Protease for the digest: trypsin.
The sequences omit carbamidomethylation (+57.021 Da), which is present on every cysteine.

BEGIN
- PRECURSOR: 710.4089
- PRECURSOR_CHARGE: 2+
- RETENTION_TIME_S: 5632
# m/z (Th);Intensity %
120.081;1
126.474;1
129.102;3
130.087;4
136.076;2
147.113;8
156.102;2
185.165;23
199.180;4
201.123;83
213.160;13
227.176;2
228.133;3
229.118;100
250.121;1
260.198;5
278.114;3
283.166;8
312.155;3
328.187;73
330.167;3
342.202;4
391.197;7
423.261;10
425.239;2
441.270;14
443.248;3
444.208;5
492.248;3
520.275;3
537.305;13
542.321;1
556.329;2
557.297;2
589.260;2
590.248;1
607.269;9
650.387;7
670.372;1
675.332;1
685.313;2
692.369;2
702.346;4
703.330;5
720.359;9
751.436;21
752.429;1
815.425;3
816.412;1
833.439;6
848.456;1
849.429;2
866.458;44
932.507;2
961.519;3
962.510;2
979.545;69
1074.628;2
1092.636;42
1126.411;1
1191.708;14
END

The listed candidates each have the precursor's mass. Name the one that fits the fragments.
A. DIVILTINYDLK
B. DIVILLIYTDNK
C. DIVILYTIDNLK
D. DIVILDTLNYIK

Candidate D, DIVILDTLNYIK.

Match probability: 99%
Fragment matches:
b2 229.118
a2 201.123
b3 328.187
y8 979.545
y7 866.458
y9 1092.636
internal IV-28 185.165
y6 751.436
b4 441.270
y10 1191.708
y4 537.305
internal IV 213.160
y3 423.261
y1 147.113
internal LNY 391.197
y5 650.387
internal DTLN 444.208
y2 260.198
internal IL-28 199.180
y1-17 130.087
internal ILD 342.202
internal TLNY 492.248
internal NY 278.114
y1-18 129.102
y4-17 520.275
internal LDT 330.167
internal ILDT 443.248
internal LDT-18 312.155
internal LN 228.133
internal IL 227.176
y8-17 962.510
y9-18 1074.628
y7-17 849.429
immonium Y 136.076
y7-18 848.456
internal NY-28 250.121